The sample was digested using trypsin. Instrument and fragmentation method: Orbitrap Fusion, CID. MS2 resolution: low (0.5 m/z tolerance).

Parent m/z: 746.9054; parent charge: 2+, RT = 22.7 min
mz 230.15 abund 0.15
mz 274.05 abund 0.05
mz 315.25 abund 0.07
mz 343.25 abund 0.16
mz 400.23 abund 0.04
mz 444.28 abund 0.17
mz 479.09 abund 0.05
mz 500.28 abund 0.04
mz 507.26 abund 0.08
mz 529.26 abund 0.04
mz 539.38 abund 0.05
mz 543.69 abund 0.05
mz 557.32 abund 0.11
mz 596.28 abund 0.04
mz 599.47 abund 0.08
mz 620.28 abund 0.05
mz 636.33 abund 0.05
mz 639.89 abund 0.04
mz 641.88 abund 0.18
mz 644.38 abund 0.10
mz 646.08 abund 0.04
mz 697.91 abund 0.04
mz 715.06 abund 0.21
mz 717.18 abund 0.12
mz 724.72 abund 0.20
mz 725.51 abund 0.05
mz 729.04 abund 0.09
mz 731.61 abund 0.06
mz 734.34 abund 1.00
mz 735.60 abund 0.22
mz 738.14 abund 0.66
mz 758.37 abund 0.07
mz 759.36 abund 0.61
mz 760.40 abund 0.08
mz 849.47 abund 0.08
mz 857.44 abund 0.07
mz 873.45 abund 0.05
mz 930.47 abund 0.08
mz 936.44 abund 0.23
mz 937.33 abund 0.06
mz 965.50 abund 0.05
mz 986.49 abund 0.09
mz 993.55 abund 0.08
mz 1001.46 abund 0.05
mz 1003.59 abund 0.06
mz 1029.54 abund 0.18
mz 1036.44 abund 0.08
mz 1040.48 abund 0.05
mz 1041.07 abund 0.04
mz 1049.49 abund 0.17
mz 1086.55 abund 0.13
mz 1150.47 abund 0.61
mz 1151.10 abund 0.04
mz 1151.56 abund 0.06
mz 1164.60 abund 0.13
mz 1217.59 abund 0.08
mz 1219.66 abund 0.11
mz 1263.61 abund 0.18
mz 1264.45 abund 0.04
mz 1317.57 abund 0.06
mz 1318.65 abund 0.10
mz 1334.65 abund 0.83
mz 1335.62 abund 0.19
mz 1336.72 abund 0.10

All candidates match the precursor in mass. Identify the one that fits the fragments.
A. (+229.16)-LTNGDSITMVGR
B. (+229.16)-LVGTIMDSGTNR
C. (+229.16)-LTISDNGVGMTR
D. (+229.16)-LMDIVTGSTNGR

C, (+229.16)-LTISDNGVGMTR. Match counts for b and y ions: 6 for A, 3 for B, 17 for C and 3 for D.

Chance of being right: 99%
Fragment assignments:
m/z 620.28: y6
m/z 734.34: y7
m/z 849.47: y8
m/z 936.44: y9
m/z 1049.49: y10
m/z 1150.47: y11
m/z 343.25: b1
m/z 444.28: b2
m/z 557.32: b3
m/z 644.38: b4
m/z 759.36: b5
m/z 873.45: b6
m/z 930.47: b7
m/z 1029.54: b8
m/z 1086.55: b9
m/z 1217.59: b10
m/z 1318.65: b11
m/z 539.38: b3-H2O
m/z 315.25: a1
m/z 529.26: a3
m/z 1001.46: a8
m/z 738.14: prec-H2O^2+
m/z 760.40: b5 iso1
m/z 937.33: y9 iso1